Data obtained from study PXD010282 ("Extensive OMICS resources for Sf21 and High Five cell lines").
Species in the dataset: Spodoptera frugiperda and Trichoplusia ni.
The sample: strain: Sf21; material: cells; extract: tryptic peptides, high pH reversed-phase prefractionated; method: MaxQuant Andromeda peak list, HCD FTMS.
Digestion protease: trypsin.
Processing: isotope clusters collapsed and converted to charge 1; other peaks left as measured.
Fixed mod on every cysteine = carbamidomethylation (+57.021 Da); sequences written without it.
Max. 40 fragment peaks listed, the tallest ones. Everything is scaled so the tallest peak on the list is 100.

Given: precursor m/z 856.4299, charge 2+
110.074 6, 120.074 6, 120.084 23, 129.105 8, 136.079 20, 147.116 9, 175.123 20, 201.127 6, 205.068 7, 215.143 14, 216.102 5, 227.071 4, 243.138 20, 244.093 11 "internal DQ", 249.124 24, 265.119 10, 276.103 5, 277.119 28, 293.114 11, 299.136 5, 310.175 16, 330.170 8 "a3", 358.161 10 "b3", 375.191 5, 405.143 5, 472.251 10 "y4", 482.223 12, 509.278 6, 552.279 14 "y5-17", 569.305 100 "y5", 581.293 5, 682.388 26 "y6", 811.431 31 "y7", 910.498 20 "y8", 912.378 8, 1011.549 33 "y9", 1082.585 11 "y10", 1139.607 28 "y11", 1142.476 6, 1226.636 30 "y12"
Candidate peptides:
1. LEDQSGATVELPPAER (secure)
Modifications: none; Theoretical neutral mass: 1710.8424 Da; Share of listed intensity explained: 53%; Precursor neutral mass: 1710.845 Da; Residues the ladder does not order: L1-D3, P13-R16